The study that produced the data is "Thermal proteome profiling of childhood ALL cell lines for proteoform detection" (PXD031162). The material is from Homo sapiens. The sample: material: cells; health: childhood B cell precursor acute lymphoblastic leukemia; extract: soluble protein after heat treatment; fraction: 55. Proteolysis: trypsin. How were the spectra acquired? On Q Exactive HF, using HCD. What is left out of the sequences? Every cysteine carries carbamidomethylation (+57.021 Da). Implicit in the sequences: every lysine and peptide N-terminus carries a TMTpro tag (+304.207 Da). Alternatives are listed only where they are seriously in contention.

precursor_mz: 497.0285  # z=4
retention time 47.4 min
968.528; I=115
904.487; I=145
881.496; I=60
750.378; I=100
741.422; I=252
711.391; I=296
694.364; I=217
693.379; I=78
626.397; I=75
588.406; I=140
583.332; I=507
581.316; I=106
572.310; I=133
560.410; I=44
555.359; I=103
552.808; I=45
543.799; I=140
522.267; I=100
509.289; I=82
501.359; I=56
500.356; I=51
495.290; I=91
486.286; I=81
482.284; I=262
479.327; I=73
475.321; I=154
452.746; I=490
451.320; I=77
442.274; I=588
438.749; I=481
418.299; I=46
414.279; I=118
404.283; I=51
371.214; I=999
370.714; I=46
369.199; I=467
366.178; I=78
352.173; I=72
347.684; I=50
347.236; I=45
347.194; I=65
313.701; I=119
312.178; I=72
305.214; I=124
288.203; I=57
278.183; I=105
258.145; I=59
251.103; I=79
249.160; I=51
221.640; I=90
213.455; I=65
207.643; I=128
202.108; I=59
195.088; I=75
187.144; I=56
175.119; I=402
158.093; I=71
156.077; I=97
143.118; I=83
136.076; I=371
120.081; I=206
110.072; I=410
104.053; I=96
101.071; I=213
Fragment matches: 175.119 -> y_1, 312.178 -> y_2, 369.199 -> y_3, 482.284 -> y_4, 583.332 -> y_5, 711.391 -> y_6, 881.496 -> y_8, 968.528 -> y_9, 442.274 -> b_1, 221.640 -> b_1 2+, 555.359 -> b_2, 278.183 -> b_2 2+, 626.397 -> b_3, 313.701 -> b_3 2+, 741.422 -> b_4, 371.214 -> b_4 2+, 904.487 -> b_5, 452.746 -> b_5 2+, 509.289 -> b_6 2+, 552.808 -> b_7 2+, 581.316 -> b_8 2+, 158.093 -> y_1-NH3, 352.173 -> y_3-NH3, 693.379 -> y_6-H2O, 694.364 -> y_6-NH3, 347.194 -> y_6-H2O 2+, 347.684 -> y_6-NH3 2+, 543.799 -> b_7-H2O 2+, 572.310 -> b_8-H2O 2+, 414.279 -> a_1, 195.088 -> int GH, 258.145 -> int ISG, 101.071 -> immonium Q, 110.072 -> immonium H, 136.076 -> immonium Y, 305.214 -> tag ion
Likeliest peptide: HIAN[Deamidated]YISGIQTIGHR - very high
Calculated mass: 1984.0815 Da
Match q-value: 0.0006
Protein: Splicing factor 3B subunit 3 (SF3B3, Q15393)
Measured neutral mass: 1984.085 Da
Order not shown by the fragments: none